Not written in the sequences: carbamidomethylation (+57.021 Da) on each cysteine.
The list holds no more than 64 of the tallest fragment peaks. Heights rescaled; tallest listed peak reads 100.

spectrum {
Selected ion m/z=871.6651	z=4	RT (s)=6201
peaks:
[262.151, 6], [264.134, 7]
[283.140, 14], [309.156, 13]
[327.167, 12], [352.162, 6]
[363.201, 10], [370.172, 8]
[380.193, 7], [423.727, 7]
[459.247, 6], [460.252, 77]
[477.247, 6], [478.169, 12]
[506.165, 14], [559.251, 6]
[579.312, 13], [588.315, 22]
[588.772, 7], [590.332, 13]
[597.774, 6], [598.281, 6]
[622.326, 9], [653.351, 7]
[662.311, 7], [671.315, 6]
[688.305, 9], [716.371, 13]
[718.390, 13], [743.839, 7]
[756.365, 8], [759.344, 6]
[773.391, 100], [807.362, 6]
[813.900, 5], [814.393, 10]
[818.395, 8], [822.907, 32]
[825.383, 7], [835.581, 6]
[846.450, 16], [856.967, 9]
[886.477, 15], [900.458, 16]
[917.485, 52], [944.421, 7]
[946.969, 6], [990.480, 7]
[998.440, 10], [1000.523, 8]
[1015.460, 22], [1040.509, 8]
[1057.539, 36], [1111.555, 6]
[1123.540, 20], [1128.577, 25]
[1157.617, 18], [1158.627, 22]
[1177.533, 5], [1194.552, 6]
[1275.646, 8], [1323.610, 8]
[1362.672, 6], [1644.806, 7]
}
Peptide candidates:
  S[Phospho]PPVNLQQAPQTYSFTPANSFAGNLGQQPTSR (confidence 0.99)
Elemental formula: C149H228N43O52P; Calculated monoisotopic mass: 3482.6256 Da; Matched intensity: 71%; Bonds covered: 18 of 31; Observed mass: 3482.631 Da; Residues the ladder does not order: S1-L6, P10-Y13, F15-T16, P17-N19, S31-R32
What each peak is: y2 262.151, y3 363.201, y4 460.252, y5 588.315, y6 716.371, y7 773.391, y8 886.477, y9 1000.523, y10 1057.539, y11 1128.577, y12 1275.646, y13 1362.672, y16 1644.806, y16(2+) 822.907, y18(2+) 946.969, y19(2+) 990.480, b6 688.305, b8 944.421, b9 1015.460, y7-NH3 756.365, y10-NH3 1040.509, y11-NH3 1111.555, y16-H2O(2+) 813.900, y16-NH3(2+) 814.393, b3-H3PO4 264.134, b5-H3PO4 477.247, b6-H3PO4 590.332, b7-H3PO4 718.390, b8-H3PO4 846.450, b9-H3PO4 917.485, b9-NH3 998.440, b12-H2O 1323.610, internal PAN 283.140, internal PQT-H2O 309.156, internal PQT 327.167, internal PANS 370.172

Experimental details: Sample organism: Arabidopsis thaliana. The sample: strain: Col-0; genotype: wild type; material: shoot; treatment: abscisic acid (ABA); dose: 50 µM; time: 90 min; extract: phosphopeptide enrichment (HAMMOC). Cleavage enzyme: trypsin. Tandem mass spectra were obtained on Q Exactive by means of HCD fragmentation.